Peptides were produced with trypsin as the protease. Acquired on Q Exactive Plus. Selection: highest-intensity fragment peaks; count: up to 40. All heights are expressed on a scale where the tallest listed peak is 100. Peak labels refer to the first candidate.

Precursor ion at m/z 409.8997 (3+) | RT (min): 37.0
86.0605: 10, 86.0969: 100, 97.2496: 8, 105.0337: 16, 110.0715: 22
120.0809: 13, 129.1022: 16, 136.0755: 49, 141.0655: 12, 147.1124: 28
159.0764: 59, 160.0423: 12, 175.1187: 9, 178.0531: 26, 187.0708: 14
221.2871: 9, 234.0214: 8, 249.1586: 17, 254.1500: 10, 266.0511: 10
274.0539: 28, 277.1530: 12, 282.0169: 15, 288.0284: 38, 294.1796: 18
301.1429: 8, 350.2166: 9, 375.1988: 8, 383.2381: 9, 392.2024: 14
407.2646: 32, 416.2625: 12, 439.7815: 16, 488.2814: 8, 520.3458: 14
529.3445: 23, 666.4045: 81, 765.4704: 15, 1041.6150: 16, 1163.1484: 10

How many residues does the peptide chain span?
Peptide length = 10 residues.

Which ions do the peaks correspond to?
immonium L/I = 86.10; immonium H = 110.07; immonium Y = 136.08; a2 = 159.08; y1 = 175.12; b2 = 187.07; internal-YL-28 = 249.16; internal-YL = 277.15; internal-LVH = 350.22; y6^2 = 383.24; y3 = 416.26; y7^2 = 439.78; y4 = 529.34; y5 = 666.40; y6 = 765.47; y8 = 1041.62

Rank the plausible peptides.
DAYLVHLIQR
Confidence: firm

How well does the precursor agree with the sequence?
A theoretical m/z of 409.8997 puts the error at +0.1 ppm.

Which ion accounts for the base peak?
The signal at m/z 86.0969 corresponds to immonium L/I, namely the immonium ion of leucine or isoleucine.

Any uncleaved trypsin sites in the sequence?
No, none.